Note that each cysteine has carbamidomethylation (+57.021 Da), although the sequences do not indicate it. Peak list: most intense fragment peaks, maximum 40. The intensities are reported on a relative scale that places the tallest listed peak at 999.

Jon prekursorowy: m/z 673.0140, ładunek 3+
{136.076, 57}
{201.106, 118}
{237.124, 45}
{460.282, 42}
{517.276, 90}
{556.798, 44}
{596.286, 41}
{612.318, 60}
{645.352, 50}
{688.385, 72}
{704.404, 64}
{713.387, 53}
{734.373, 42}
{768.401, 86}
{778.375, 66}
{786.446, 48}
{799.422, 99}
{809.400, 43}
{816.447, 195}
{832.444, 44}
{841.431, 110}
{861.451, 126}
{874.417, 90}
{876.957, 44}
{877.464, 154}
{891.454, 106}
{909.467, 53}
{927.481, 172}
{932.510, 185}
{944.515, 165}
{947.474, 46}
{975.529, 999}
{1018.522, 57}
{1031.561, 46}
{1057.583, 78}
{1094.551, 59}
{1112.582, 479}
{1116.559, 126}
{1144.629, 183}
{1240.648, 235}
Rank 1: YTAEQALQHPW[Dioxidation]VTTLAR
Estimated probability: 0.35
Neutral mass: 2016.020 Da
Fragment matches: y8 at 975.529 | y9 at 1112.582 | y10 at 1240.648 | y16++ at 927.481 | y7-NH3 at 861.451 | y14++ at 841.431 | y13-NH3++ at 768.401 | y10-NH3++ at 612.318 | imm(Y) at 136.076 | a2 at 237.124 | y9++ at 556.798 | y15++ at 876.957

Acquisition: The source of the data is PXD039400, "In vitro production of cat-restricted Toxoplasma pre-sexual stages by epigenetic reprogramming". Species listed for the study: Homo sapiens and Toxoplasma gondii RH. Sample conditions: strain: RH AP2XII-1 mAID / AP2XI-2 mAID; material: infected human foreskin fibroblast cells; genotype: AP2XII-1 and AP2XI-2 conditional double knockdown (auxin-inducible degron); treatment: indole-3-acetic acid (AP2 depletion); time: 48 h; medium: DMEM with 10% fetal bovine serum. The sample was digested using trypsin. Acquisition was done on Q Exactive HF.